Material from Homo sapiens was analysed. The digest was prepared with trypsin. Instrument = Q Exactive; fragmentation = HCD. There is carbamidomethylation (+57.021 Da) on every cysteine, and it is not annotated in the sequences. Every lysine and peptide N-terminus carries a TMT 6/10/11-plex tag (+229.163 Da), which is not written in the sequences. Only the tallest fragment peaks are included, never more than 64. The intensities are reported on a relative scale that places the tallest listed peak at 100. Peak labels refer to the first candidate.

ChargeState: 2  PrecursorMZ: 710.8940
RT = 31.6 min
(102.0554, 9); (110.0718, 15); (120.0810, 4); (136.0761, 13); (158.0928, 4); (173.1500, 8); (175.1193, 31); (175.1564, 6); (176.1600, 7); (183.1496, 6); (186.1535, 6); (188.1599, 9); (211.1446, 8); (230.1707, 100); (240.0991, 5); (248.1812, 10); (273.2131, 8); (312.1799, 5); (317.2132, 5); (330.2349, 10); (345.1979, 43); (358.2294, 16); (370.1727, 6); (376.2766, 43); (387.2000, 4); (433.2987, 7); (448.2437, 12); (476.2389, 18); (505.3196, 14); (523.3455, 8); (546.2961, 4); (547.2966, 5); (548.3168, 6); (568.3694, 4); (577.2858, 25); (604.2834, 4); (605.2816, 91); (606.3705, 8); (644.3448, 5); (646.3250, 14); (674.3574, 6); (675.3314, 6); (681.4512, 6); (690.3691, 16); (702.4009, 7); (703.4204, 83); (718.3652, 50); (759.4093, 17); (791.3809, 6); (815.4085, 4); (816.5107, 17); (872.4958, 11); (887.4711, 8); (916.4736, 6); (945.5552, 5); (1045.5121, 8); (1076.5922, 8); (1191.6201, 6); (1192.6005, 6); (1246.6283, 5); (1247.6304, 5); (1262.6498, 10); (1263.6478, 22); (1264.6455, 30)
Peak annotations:
y1 +K	376.28
y2 +E	505.32
y3 +T	606.37
y4 +P	703.42
y5 +L	816.51
y6 +E	945.56
y7 +M	1076.59
b1 +D	345.20
b2 +M	476.24
b3 +E	605.28
b4 +L	718.37
b6 +PT	916.47
b7 +E	1045.51
a2	448.24
a3	577.29
a4	690.37
internal LP-CO	183.15
internal LP	211.14
E immonium	102.06
whole tag	230.17
Leading candidate: DMELPTEK
Conf.: 99%
Elemental formula: C56[13C]8H107N11[15N]2O20S
Calculated monoisotopic mass: 1419.7685 Da
Precursor error: +3.5 ppm
Cleavages seen: 7 of 7
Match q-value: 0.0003
Organism: Homo sapiens
Residues the ladder does not order: none